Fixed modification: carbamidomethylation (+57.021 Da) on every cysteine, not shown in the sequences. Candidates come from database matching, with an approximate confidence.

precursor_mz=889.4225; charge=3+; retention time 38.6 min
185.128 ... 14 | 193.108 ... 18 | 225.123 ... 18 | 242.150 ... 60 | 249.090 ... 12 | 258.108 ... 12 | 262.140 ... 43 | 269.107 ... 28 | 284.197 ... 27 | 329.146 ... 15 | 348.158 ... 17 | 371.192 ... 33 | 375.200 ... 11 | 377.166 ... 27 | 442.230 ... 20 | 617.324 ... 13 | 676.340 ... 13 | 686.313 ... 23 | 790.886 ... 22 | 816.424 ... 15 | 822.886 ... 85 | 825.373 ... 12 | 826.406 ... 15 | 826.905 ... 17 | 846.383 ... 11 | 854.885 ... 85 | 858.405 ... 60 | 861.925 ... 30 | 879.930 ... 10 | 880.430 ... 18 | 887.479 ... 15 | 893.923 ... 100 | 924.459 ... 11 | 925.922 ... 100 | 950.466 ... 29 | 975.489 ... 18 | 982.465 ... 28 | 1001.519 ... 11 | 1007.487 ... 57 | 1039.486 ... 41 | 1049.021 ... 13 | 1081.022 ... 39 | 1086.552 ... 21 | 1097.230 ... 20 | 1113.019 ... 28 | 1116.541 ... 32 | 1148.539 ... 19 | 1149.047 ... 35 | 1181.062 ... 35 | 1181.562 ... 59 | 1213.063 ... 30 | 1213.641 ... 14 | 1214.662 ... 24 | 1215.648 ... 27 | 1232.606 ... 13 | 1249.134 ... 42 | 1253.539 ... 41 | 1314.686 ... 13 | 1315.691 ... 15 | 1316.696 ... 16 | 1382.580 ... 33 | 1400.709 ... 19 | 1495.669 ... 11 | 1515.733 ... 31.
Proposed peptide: LQEAFNLAAPTGM(+15.99)PSM(+15.99)SRDEIAER [secure]
Molecular formula: C111H180N32O40S2; Calculated monoisotopic mass: 2665.2476 Da; Share of listed intensity explained: 57%; Bonds covered: 10 of 23; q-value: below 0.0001; Protein's organism: Cupriavidus necator; Neutral mass: 2665.246 Da; Residues the ladder does not order: L1-Q2, P10-M16, S17-D19, E20-I21, A22-R24
What each peak is: y17-CH4SO++ (893.923); y17++ (925.922); y15-CH4SO++ (822.886); y15++ (854.885); b2 (242.150); y22-CH4SO++ 13C (1181.562); y19-CH4SO++ (1007.487); y19++ (1039.486); y20-CH4SO++ (1081.022); y22-CH4SO++ (1181.062); y21++ 13C (1149.047); b3 (371.192); y21-CH4SO++ (1116.541); y22++ (1213.063); y18-CH4SO++ (950.466); y18++ (982.465); y20++ (1113.019); b6-NH3 (686.313); b4 (442.230); y21++ (1148.539); b2-NH3 (225.123); y8 (975.489); internal-EAF (348.158); b7 (816.424); internal-QEA (329.146); y5 (617.324); y3 (375.200)
Another precursor seems to contribute: LAVIEGDQQTSFDAER, 2+, precursor 889.93. Ions: b2 (185.128); b3 (284.197); y7 (825.373); y11 (1253.539); y12 (1382.580); y13 (1495.669)

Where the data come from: The sample comes from Cupriavidus necator H16. Sample conditions: strain: H16 (DSM 428); genome: GCA_000009285.2; material: whole cells; setting: chemostat steady state; medium: minimal medium, ammonium limitation (fructose carbon source); dilution rate: 0.25 per hour. The proteins were cleaved with trypsin. Spectra from Q Exactive HF, fragmentation method HCD.